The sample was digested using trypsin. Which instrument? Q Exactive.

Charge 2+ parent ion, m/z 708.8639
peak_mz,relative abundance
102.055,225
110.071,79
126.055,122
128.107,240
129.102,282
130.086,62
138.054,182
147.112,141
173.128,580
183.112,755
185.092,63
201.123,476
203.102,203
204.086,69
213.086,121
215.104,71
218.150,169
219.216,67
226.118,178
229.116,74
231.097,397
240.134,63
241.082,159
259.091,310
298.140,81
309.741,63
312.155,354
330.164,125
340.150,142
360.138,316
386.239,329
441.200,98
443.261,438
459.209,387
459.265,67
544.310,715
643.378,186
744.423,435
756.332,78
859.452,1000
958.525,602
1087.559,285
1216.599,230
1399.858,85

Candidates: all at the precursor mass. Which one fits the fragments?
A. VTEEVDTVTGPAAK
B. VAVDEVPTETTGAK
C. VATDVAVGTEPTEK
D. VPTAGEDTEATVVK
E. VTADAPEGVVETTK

Choose A, VTEEVDTVTGPAAK. Matched b and y ions per candidate: 14 for A, 2 for B, 1 for C, 1 for D and 3 for E.

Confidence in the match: high, 99%
Peak labels: 147.11: y1; 218.15: y2; 386.24: y4; 443.26: y5; 544.31: y6; 643.38: y7; 744.42: y8; 859.45: y9; 958.53: y10; 1087.56: y11; 1216.60: y12; 201.12: b2; 330.16: b3; 459.21: b4; 129.10: y1-H2O; 130.09: y1-NH3; 183.11: b2-H2O; 312.16: b3-H2O; 441.20: b4-H2O; 756.33: b7-H2O; 173.13: a2; 203.10: internal TE-CO; 213.09: internal TE-H2O; 215.10: internal VD; 226.12: internal GPA; 229.12: internal EV; 231.10: internal TE; 240.13: internal PAA; 241.08: internal EE-H2O; 259.09: internal EE; 360.14: internal TEE; 102.06: imm. E